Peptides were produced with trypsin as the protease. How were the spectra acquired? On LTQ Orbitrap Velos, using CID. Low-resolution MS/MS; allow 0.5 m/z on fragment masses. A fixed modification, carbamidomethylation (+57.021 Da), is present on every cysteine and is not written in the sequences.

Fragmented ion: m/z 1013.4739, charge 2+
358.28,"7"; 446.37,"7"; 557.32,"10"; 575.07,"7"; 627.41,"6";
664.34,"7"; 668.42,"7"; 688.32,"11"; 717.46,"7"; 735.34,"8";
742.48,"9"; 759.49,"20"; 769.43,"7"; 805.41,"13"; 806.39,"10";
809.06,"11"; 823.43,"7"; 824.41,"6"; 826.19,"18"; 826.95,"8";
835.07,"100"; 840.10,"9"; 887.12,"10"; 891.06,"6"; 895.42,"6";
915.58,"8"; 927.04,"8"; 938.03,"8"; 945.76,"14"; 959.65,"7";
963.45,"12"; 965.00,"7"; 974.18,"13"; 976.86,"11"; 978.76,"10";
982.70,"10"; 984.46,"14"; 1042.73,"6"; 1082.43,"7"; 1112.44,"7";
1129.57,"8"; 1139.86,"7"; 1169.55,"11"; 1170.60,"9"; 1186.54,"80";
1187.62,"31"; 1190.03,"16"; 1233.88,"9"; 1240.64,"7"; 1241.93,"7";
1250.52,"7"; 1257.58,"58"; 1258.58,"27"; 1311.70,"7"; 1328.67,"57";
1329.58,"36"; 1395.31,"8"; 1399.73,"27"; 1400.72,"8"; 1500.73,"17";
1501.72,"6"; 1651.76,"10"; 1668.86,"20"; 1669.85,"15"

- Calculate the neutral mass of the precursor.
  2024.933 Da, from (m/z − 1.00728) × 2.

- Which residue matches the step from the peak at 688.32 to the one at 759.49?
  For a gap of 71.17, the match is alanine (A), with residue mass 71.04.

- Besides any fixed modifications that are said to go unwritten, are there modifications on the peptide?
  No, none to report.

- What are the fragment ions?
  m/z 446.37: y4
m/z 688.32: y6 +NQ
m/z 759.49: y7 +A
m/z 1129.57: y10 +QNQ
m/z 1186.54: y11 +G
m/z 1257.58: y12 +A
m/z 1328.67: y13 +A
m/z 1399.73: y14 +A
m/z 1500.73: y15 +T
m/z 1668.86: y17 +PA
m/z 835.07: y17++
m/z 358.28: b3 +NNE
m/z 627.41: b6 +PAT
m/z 769.43: b8 +AA
m/z 557.32: y5-NH3
m/z 984.46: y9-NH3
m/z 1112.44: y10-NH3
m/z 1169.55: y11-NH3
m/z 1240.64: y12-NH3
m/z 1311.70: y13-NH3
m/z 1651.76: y17-NH3
m/z 823.43: b9-NH3
m/z 1250.52: b13-NH3
m/z 1170.60: y11-NH3 13C
m/z 1187.62: y11 13C
m/z 1258.58: y12 13C
m/z 1329.58: y13 13C
m/z 1400.72: y14 13C
m/z 1501.72: y15 13C
m/z 1669.85: y17 13C

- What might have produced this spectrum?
  NNEPATAAAGQNQANQNANK, probability 99%

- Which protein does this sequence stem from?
  Protein no-on-transient A (nonA, Q04047), residues 138 to 157 (not unique: other genes encoding it, 1).

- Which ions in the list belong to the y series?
  y4, y6, y7, y10, y11, y12, y13, y14, y15 and y17.